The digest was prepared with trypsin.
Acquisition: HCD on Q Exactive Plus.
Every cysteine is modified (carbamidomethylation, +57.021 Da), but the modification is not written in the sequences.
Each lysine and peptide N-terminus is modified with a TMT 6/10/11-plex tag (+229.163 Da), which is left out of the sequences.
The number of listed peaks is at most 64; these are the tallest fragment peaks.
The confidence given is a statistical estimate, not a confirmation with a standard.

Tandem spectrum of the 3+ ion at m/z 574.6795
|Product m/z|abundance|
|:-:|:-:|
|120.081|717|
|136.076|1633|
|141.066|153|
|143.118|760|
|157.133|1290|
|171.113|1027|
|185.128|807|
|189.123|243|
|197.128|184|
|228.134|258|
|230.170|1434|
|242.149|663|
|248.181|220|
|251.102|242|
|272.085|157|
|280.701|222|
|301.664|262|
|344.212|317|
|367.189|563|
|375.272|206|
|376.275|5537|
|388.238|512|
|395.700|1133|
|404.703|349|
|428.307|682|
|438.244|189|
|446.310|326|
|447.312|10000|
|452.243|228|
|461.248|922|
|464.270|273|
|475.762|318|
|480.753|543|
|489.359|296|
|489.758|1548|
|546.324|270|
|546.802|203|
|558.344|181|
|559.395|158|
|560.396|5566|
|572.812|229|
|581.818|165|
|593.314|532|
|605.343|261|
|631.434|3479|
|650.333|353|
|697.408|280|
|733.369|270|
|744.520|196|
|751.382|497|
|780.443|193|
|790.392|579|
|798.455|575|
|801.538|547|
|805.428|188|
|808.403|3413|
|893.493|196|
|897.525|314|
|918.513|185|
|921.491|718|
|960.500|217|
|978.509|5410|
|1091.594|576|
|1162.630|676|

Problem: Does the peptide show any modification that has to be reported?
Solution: No.

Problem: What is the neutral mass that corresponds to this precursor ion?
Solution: Mass (neutral) 1721.017 Da, computed as (m/z − 1.00728) × 3.

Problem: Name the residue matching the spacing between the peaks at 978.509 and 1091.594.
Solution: The spacing of 113.085 matches leucine or isoleucine (L/I), whose residue mass is 113.084.

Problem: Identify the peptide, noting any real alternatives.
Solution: SFEGTGLGLAIAK
Posterior probability: 0.99

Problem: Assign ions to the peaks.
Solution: 376.275: y(1)+ +K, 447.312: y(2)+ +A, 560.396: y(3)+ +I, 280.701: y(3)++, 631.434: y(4)+ +A, 744.520: y(5)+ +L, 801.538: y(6)+ +G, 464.270: b(2)+ +SF, 593.314: b(3)+ +E, 650.333: b(4)+ +G, 751.382: b(5)+ +T, 808.403: b(6)+ +G, 921.491: b(7)+ +L, 978.509: b(8)+ +G, 1091.594: b(9)+ +L, 1162.630: b(10)+ +A, 733.369: b(5)-H2O+, 790.392: b(6)-H2O+, 960.500: b(8)-H2O+, 893.493: a(7)+, 143.118: internal-GL-CO, 157.133: internal-LA-CO, 171.113: internal-GL, 185.128: internal-LA, 228.134: internal-GLG, 242.149: internal-GLA, 120.081: imm F, 230.170: intact tag

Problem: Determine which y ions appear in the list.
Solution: y1, y2, y3, y4, y5 and y6.

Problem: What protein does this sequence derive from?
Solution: histidine kinase (E8L03_04345, A0ABX6NF29), residues 417 to 429; number of other genes with the same peptide: 1.